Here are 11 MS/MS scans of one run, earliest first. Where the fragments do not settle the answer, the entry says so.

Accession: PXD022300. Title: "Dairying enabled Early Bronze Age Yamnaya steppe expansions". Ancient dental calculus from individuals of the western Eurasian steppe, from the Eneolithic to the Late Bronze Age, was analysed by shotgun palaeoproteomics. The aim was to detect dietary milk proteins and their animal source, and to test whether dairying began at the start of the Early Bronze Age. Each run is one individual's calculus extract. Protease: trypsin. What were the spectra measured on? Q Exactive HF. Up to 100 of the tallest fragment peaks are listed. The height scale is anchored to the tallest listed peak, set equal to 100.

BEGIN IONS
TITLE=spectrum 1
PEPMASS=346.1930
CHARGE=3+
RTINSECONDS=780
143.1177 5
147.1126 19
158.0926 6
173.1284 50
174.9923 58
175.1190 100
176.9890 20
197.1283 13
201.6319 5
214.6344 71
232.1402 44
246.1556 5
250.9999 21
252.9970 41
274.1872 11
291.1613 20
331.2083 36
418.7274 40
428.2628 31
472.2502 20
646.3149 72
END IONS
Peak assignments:
175.1190: y1 +R
232.1402: y2 +G
331.2083: y3 +V
428.2628: y4 +P
214.6344: y4²⁺
418.7274: y7²⁺ +DRH
472.2502: b4
158.0926: y1-NH3
173.1284: a2
197.1283: int(PV)
Interpretation: SLDRHPVGR
Certainty: fairly high, 95%
Other contenders: -
Modifications: none; Share of listed intensity explained: 60%; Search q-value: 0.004; Neutral mass: 1035.557 Da

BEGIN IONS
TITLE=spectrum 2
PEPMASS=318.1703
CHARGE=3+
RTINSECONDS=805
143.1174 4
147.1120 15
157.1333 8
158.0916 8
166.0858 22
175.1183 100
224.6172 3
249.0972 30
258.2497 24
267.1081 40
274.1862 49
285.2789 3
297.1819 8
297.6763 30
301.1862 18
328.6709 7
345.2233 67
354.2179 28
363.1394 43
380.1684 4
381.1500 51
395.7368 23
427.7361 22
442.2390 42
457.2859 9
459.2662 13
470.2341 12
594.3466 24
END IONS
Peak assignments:
175.1183: y1 +R
274.1862: y2 +V
345.2233: y3 +A
459.2662: y4 +N
267.1081: b2 +EH
381.1500: b3 +N
158.0916: y1-NH3
442.2390: y4-NH3
249.0972: b2-H2O
363.1394: b3-H2O
Interpretation: EHNINAVR
Certainty: high, 98%
Other contenders: -
Modifications: none; Share of listed intensity explained: 63%; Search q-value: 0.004; Neutral mass: 951.489 Da

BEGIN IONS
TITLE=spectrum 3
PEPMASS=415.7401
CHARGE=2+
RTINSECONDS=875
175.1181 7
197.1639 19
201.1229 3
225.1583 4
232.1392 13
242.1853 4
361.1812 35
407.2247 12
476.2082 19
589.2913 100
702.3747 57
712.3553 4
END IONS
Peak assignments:
175.1181: y1 +R
232.1392: y2 +G
361.1812: y3 +E
476.2082: y4 +D
589.2913: y5 +L
702.3747: y6 +I
242.1853: b2 +KI
225.1583: b2-NH3
407.2247: precursor-NH3²⁺
Interpretation: KILDEGR
Certainty: medium, 65%
Other contenders: KLLDEGR, very low, 30%
The sequence fits with Ile and with Leu.
Neutral mass: 829.466 Da

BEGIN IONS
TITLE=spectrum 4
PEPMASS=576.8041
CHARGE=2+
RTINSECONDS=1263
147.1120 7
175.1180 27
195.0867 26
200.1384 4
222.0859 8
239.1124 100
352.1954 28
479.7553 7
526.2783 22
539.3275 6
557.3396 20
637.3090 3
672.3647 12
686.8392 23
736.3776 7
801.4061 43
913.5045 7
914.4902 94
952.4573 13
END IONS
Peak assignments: none
Interpretation: unassigned
Neutral mass: 1151.594 Da

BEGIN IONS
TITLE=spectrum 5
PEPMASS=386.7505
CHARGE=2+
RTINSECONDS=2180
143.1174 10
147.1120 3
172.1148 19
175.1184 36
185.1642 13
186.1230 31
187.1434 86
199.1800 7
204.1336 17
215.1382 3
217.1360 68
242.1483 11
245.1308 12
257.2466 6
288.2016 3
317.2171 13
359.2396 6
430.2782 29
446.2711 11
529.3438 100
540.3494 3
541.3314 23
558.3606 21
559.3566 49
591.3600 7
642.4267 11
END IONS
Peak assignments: none
Interpretation: unassigned
Neutral mass: 771.486 Da

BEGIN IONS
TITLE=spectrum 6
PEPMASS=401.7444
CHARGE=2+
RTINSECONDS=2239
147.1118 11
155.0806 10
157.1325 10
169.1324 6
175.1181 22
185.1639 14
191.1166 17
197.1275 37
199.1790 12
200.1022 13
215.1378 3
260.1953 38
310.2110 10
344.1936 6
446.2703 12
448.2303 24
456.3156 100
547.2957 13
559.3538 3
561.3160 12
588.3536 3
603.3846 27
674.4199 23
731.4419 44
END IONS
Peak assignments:
147.1118: y1 +K
260.1953: y2 +I
456.3156: y4 +PV
603.3846: y5 +F
674.4199: y6 +A
731.4419: y7 +G
200.1022: b3 +AGA
169.1324: int(PV-CO)
197.1275: int(PV)
310.2110: int(PVI)
344.1936: int(FPV)
Interpretation: AGAFPVIK
Certainty: high, 98%
Other contenders: -
Modifications: none; Share of listed intensity explained: 67%; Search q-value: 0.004; Neutral mass: 801.474 Da

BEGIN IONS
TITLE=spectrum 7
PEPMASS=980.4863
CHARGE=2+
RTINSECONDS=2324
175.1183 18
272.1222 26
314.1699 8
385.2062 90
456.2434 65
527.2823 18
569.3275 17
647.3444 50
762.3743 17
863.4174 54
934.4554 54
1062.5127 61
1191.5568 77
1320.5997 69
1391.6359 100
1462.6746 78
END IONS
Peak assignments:
1062.5127: y9
1191.5568: y10 +E
1320.5997: y11 +E
1391.6359: y12 +A
1462.6746: y13 +A
272.1222: int(AAE)
Interpretation: RLIDAAEEIM[+15.9949]RSGEPEK
Certainty: medium, 65%
Other contenders: other, very low, 35%
Neutral mass: 1958.958 Da

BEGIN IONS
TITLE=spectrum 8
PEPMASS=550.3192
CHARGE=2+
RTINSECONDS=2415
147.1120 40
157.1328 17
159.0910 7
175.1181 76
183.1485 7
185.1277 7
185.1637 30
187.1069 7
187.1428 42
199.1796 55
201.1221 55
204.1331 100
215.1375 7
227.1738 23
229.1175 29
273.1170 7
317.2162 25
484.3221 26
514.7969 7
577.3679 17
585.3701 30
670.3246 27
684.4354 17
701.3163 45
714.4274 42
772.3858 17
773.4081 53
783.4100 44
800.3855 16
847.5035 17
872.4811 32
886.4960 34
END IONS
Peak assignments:
147.1120: y1 +K
204.1331: y2 +G
317.2162: y3 +I
577.3679: y5 +FI
714.4274: y6 +H
514.7969: y9²⁺ +SNL
273.1170: b3 +ASN
670.3246: b6 +LHF
783.4100: b7 +I
187.1069: y2-NH3
Interpretation: ASNLHFIIGK
Certainty: high, 98%
Other contenders: -
Modifications: none; Share of listed intensity explained: 33%; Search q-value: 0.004; Neutral mass: 1098.624 Da

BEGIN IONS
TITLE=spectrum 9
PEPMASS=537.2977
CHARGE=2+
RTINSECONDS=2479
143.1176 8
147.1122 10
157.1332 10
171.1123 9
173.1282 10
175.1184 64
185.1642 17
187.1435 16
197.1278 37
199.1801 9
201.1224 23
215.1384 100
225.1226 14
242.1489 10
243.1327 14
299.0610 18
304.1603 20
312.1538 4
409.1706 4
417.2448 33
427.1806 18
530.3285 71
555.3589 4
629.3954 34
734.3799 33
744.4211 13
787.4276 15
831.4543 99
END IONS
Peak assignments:
175.1184: y1 +R
304.1603: y2 +E
417.2448: y3 +I
530.3285: y4 +L
629.3954: y5 +V
744.4211: y6 +D
831.4543: y7 +S
243.1327: b2 +EI
225.1226: b2-H2O
312.1538: b3-H2O
427.1806: b4-H2O
215.1384: a2
173.1282: int(IS-CO)
201.1224: int(IS)
Interpretation: EISDVLIER
Certainty: high, 99%
Other contenders: -
Modifications: none; Share of listed intensity explained: 72%; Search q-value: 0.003; Neutral mass: 1072.581 Da

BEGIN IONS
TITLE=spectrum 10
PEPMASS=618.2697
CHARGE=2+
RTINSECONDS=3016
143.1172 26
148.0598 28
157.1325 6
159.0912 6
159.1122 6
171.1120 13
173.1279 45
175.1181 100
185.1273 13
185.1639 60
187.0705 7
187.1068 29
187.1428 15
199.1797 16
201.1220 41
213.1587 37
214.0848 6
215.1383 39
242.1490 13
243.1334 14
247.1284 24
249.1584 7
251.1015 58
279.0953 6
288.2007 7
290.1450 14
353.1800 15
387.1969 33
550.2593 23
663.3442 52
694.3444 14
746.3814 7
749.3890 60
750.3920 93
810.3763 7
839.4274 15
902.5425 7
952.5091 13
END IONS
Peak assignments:
175.1181: y1 +R
290.1450: y2 +D
387.1969: y3 +P
550.2593: y4 +Y
663.3442: y5 +I
810.3763: y6 +M[+15.9949]
279.0953: b2 +DY
746.3814: y6-CH4SO
251.1015: a2
Interpretation: DYFM[+15.9949]IYPDR
Certainty: fairly high, 90%
Other contenders: -
Modifications: oxidation on M4; Share of listed intensity explained: 31%; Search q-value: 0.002; Neutral mass: 1234.525 Da

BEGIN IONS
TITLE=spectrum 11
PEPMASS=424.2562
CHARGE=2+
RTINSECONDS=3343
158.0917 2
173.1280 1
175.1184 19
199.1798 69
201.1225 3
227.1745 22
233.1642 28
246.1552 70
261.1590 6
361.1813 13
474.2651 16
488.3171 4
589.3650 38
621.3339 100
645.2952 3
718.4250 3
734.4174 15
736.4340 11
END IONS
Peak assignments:
175.1184: y1 +R
246.1552: y2 +A
361.1813: y3 +D
474.2651: y4 +L
621.3339: y5 +F
734.4174: y6 +L
227.1745: b2 +LL
158.0917: y1-NH3
199.1798: a2
233.1642: int(LF-CO)
261.1590: int(LF)
Interpretation: LLFLDAR
Certainty: fairly high, 95%
Other contenders: -
Modifications: none; Share of listed intensity explained: 85%; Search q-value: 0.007; Neutral mass: 846.498 Da